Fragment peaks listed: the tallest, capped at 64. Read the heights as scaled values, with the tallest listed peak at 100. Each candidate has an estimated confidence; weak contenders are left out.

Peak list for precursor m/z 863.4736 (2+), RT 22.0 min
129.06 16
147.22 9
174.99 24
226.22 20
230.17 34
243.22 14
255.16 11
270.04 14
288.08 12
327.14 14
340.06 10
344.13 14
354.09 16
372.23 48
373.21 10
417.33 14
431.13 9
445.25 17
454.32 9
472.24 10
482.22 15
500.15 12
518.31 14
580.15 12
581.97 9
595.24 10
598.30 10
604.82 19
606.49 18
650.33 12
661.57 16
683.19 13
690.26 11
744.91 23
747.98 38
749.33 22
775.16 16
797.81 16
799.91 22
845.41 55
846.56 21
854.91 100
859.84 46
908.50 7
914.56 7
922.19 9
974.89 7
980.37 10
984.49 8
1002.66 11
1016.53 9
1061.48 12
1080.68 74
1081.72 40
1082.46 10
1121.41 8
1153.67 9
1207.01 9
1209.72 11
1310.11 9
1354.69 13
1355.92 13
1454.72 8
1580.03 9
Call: SSIETKPDASPQLPKK - 0.99
Error: +1.0 ppm | Share of listed intensity explained: 38% | Cleavages seen: 8 of 15 | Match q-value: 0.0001 | Protein: Protein Aster-B (Gramd1b, Q80TI0) | Position in protein: 265-280 | Measured neutral mass: 1724.933 Da | Order not fixed by the main ion series: P7-S10, P11-L13, P14-K15
Interpreted peaks:
m/z 854.91: prec-H2O++
m/z 1080.68: y10
m/z 372.23: y3
m/z 1081.72: y10 13C
m/z 174.99: b2
m/z 604.82: y11++
m/z 129.06: y1-H2O
m/z 518.31: b5
m/z 417.33: b4
m/z 270.04: b3-H2O
m/z 1354.69: b13
m/z 500.15: b5-H2O
m/z 288.08: b3
m/z 373.21: y3 13C
m/z 147.22: y1 or a2
m/z 1580.03: b15
m/z 1016.53: b10

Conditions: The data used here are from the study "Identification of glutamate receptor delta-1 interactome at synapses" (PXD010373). Sample from Mus musculus. Conditions of this sample: strain: Swiss; material: brain synaptic membrane fraction; time: postnatal day 15; extract: immunoprecipitation, on-bead tryptic digest. The proteins had been digested by trypsin. Instrument = Orbitrap Fusion Lumos; fragmentation = HCD. MS2 resolution: low (0.5 m/z tolerance).